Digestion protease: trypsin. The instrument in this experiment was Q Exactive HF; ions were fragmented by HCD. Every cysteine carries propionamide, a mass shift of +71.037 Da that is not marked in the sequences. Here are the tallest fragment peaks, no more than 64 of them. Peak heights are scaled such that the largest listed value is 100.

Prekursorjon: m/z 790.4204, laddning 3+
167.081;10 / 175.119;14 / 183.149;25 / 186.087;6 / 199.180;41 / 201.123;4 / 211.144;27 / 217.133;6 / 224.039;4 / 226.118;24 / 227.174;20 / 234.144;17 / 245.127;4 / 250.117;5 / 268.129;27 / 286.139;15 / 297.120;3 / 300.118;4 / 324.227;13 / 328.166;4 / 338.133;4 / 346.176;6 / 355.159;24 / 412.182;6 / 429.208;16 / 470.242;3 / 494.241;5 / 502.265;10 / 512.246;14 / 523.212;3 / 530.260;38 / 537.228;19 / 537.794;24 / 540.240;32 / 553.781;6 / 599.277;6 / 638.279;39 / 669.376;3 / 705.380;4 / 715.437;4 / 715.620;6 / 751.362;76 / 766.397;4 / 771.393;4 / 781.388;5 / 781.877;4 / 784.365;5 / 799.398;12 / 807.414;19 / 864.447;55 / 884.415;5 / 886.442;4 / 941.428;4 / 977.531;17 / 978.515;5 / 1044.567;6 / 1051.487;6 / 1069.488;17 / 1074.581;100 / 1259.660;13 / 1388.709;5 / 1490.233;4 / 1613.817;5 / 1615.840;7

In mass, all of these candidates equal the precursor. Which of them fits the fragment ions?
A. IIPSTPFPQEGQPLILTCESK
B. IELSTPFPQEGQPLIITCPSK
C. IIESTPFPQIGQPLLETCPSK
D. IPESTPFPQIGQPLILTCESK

A, sequence IIPSTPFPQEGQPLILTCESK. Per candidate, the matched b and y ions number 14 for A, 1 for B, 2 for C and 10 for D.

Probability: 99%
Peaks accounted for:
- 183.15: IP-CO internal
- 186.09: GQ internal
- 199.18: a2
- 211.14: IP internal
- 217.13: PF-CO internal
- 226.12: PQ internal
- 227.17: b2
- 234.14: y2
- 245.13: PF internal
- 268.13: PST-H2O internal
- 286.14: PST internal
- 324.23: b3
- 328.17: TPF-H2O internal
- 346.18: TPF internal
- 355.16: PQE internal
- 412.18: PQEG internal
- 470.24: PFPQ internal
- 502.27: ILTC internal
- 530.26: PSTPF internal
- 537.23: y4
- 537.79: y9(2+)
- 540.24: PQEGQ internal
- 599.28: PFPQE internal
- 638.28: y5
- 751.36: y6
- 807.41: y14(2+)
- 864.45: y7
- 977.53: y8
- 1074.58: y9
- 1259.66: y11
- 1388.71: y12
- 1613.82: y14